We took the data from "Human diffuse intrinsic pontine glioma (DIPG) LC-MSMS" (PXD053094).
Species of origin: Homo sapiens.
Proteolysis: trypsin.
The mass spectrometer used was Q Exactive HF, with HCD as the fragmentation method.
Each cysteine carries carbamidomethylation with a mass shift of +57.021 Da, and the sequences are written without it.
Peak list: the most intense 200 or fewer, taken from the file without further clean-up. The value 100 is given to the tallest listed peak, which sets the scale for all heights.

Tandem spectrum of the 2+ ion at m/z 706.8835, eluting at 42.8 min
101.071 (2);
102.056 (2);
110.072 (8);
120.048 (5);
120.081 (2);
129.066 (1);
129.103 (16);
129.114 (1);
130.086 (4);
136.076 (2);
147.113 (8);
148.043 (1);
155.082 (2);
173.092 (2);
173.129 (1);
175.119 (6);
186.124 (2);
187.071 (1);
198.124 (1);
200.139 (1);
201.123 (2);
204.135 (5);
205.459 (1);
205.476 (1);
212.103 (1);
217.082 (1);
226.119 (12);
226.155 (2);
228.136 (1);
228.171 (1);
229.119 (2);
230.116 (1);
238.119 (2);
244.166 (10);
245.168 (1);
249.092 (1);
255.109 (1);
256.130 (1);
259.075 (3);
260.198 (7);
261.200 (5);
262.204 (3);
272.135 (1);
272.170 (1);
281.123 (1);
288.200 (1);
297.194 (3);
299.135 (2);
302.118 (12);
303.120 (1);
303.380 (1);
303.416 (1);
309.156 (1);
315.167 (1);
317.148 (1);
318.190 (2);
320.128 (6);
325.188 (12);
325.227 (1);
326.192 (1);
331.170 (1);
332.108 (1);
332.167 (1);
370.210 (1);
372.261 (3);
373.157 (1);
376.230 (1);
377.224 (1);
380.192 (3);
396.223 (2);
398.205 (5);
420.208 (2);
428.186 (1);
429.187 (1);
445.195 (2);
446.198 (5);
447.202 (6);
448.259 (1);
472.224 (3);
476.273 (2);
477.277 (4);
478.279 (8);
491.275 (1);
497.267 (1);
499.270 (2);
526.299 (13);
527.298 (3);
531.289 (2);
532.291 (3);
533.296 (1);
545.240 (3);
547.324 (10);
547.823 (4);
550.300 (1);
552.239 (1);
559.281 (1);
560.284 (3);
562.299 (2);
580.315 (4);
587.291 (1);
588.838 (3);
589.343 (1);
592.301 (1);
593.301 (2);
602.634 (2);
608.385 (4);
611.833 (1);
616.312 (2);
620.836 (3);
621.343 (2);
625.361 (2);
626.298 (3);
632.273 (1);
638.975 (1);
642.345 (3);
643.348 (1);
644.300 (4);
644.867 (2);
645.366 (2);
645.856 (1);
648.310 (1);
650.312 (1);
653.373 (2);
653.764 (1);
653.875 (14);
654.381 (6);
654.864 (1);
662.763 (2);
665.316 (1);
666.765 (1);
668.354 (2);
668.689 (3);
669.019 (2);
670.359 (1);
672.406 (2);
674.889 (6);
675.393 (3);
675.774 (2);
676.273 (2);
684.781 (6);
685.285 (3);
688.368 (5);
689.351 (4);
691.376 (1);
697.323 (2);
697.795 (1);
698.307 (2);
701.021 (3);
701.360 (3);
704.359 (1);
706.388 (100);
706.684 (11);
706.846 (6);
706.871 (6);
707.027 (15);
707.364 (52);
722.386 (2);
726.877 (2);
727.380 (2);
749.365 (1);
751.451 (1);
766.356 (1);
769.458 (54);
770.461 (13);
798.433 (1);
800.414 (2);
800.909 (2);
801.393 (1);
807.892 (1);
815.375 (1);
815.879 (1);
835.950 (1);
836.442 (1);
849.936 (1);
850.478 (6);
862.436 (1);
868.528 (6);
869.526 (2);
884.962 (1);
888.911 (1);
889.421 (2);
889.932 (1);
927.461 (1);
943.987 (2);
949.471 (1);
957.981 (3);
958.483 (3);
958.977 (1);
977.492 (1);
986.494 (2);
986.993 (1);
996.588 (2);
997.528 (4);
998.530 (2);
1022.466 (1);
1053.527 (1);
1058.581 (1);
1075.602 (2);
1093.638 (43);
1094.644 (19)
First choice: ATM(ox)PQVPGGSVKPK 0.99
Modified residues: oxidation on M3
Chemical formula: C61H105N17O19S
Share of listed intensity explained: 35%
From protein: NHS-like protein 1 (NHSL1, Q5SYE7)
Residues: 826-839
Measured neutral mass: 1411.752 Da
Residues the ladder does not order: A1-T2, G8-V11
Ions assigned: 101.07: Q immonium, 129.10: y1-H2O, 130.09: y1-NH3, 147.11: y1, 155.08: b2-H2O, 173.09: b2, 212.10: int. PGG, 226.16: y2-H2O, 244.17: y2, 245.17: y2 13C, 256.13: b3-CH4SO, 299.14: int. PGGS, 302.12: b3-H2O, 303.12: b3-H2O 13C, 320.13: b3, 325.19: int. PQV, 326.19: int. PQV 13C, 372.26: y3, 373.16: int. M(ox)PQ, 376.23: y8-H2O^2, 398.21: int. PGGSV, 472.22: int. M(ox)PQV, 526.30: int. PGGSVK, 527.30: int. PGGSVK 13C, 545.24: b5, 547.32: y11^2, 547.82: y11^2 13C, 588.84: y12-CH4SO^2, 589.34: y12-CH4SO^2 13C, 611.83: y12-H2O^2, 620.84: y12^2, 621.34: y12^2 13C, 626.30: b6-H2O, 672.41: y7, 751.45: y8-H2O, 769.46: y8, 770.46: y8 13C, 868.53: y9, 869.53: y9 13C, 996.59: y10, 1093.64: y11, 1094.64: y11 13C